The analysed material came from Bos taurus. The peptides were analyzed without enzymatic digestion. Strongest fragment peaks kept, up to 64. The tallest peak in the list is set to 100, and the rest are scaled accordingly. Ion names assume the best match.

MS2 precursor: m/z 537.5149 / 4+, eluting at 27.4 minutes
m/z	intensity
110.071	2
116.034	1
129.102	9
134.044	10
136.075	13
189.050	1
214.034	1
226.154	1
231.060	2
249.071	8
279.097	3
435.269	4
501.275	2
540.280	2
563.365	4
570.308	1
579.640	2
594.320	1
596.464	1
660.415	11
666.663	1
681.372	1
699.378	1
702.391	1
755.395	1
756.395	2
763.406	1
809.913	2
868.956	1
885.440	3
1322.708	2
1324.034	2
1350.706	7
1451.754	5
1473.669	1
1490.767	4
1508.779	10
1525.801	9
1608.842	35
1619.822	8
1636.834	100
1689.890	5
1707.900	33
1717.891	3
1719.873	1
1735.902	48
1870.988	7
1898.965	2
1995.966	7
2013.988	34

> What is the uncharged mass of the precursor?
2146.030 Da, where the mass equals 4 times (m/z − 1.00728).

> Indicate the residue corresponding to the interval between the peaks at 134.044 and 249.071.
Here the gap is 115.027, a match for aspartate (D) with its residue mass of 115.027.

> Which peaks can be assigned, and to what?
134.04 = y1 +D, 249.07 = y2 +D, 501.28 = b5, 699.38 = b7 +PT, 756.40 = b8 +G, 885.44 = b9 +E, 1350.71 = b13, 1451.75 = b14 +T, 1508.78 = b15 +G, 1636.83 = b16 +Q, 1735.90 = b17 +V, 1898.97 = b18 +Y, 2013.99 = b19 +D, 116.03 = y1-H2O, 231.06 = y2-H2O, 681.37 = b7-H2O, 1490.77 = b15-H2O, 809.91 = b16-H2O^2, 1717.89 = b17-H2O, 1995.97 = b19-H2O, 129.10 = a2, 1322.71 = a13, 1608.84 = a16, 1707.90 = a17, 279.10 = YD internal, 110.07 = imm H, 136.08 = imm Y

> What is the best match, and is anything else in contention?
GVRTSPTGEKVTHTGQVYDD, probability 99%